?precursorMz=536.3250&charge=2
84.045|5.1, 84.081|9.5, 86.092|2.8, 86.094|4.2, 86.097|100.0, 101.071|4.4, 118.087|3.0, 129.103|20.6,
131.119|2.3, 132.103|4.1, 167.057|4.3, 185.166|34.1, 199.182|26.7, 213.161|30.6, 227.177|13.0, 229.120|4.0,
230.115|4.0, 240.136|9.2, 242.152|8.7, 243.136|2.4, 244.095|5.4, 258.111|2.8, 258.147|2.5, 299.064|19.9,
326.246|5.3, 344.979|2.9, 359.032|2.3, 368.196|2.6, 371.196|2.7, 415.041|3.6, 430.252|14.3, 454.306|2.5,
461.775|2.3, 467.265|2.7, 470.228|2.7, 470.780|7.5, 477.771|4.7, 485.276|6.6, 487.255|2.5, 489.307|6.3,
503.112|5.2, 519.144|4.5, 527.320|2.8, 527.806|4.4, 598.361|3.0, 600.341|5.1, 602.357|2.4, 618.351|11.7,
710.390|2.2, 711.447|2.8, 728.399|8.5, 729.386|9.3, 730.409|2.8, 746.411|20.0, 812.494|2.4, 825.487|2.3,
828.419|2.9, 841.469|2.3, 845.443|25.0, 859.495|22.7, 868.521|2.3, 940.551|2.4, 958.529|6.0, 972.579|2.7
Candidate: VLIQEKTQL
Confidence: 0.99
Mods: none; Chemical formula: C48H86N12O15; Precursor mass error: +1.8 ppm; Matched intensity: 64%; Backbone bonds with an ion: 8 of 8; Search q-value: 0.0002; Residues whose order the peaks leave open: none
What each peak is: 132.103 y1, 489.307 y4, 618.351 y5, 746.411 y6, 859.495 y7, 430.252 y7 2+, 972.579 y8, 213.161 b2, 326.246 b3, 454.306 b4, 711.447 b6, 812.494 b7, 940.551 b8, 470.780 b8 2+, 242.152 y2-H2O, 243.136 y2-NH3, 600.341 y5-H2O, 728.399 y6-H2O, 729.386 y6-NH3, 461.775 b8-H2O 2+, 185.166 a2, 527.320 precursor-H2O 2+, 230.115 int. TQ, 240.136 int. EK-H2O, 258.111 int. QE, 258.147 int. EK, 371.196 int. IQE, 487.255 int. QEKT, 84.045 imm(E-H2O), 84.081 imm(K-NH3), 86.097 imm(L/I), 101.071 imm(Q)
Another precursor seems to contribute: ILDQKINEV, 2+, precursor 536.31. Ions: 118.087 y1, 227.177 b2, 598.361 b5, 602.357 y5, 825.487 b7, 845.443 y7, 958.529 y8

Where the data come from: The sample was sourced from Homo sapiens. The sample: run type: fraction series; strain: SK-N-MC expressing HLA-A*02:01; material: cells; health: Ewing sarcoma; treatment: interferon gamma; dose: 100 IU/mL; time: 24 h; extract: HLA class I peptides (bb7.2 immunoprecipitation); fraction: 6. The peptides were analyzed without enzymatic digestion. Run on Orbitrap Fusion, fragmented with HCD.